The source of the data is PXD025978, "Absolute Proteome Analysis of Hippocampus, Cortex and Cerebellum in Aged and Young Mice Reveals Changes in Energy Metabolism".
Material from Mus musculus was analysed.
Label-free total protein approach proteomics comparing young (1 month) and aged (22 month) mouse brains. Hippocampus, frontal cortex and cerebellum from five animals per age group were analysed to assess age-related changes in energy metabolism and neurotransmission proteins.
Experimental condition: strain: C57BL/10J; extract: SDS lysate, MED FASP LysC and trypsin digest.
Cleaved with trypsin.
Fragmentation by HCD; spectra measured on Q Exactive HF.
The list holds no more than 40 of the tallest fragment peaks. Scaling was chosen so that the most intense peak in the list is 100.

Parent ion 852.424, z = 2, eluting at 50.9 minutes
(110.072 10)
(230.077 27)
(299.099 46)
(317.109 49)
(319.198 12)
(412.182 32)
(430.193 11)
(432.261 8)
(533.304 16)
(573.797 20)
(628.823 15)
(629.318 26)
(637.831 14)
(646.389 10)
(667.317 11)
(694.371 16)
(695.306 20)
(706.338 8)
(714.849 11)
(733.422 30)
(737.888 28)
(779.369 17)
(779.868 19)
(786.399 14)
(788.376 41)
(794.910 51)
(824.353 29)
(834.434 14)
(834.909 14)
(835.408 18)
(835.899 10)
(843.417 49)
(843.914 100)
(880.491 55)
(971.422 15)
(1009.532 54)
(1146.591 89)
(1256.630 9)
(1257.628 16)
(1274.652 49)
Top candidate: DNSIQHEFSLTREK
Confidence: very high
Lower-ranked matches: nothing close
Share of listed intensity explained: 90%
Measured neutral mass: 1702.833 Da
Order not fixed by the main ion series: none
Matched peaks: y3 +REK 432.261, y4 +T 533.304, y5 +L 646.389, y6 +S 733.422, y7 +F 880.491, y8 +E 1009.532, y9 +H 1146.591, y9++ 573.797, y10 +Q 1274.652, y10++ 637.831, y11++ +I 694.371, y12++ +S 737.888, y13++ +N 794.910, b2 +DN 230.077, b3 +S 317.109, b4 +I 430.193, b6 +QH 695.306, b7 +E 824.353, b8 +F 971.422, b12++ 714.849, b13++ +E 779.369, y10-H2O 1256.630, y10-NH3 1257.628, y10-H2O++ 628.823, y10-NH3++ 629.318, y13-NH3++ 786.399, b3-H2O 299.099, b4-H2O 412.182, b12-NH3++ 706.338, a6 667.317, parent-H2O++ 843.417, parent-NH3++ 843.914, H immonium 110.072, b13++ iso1 779.868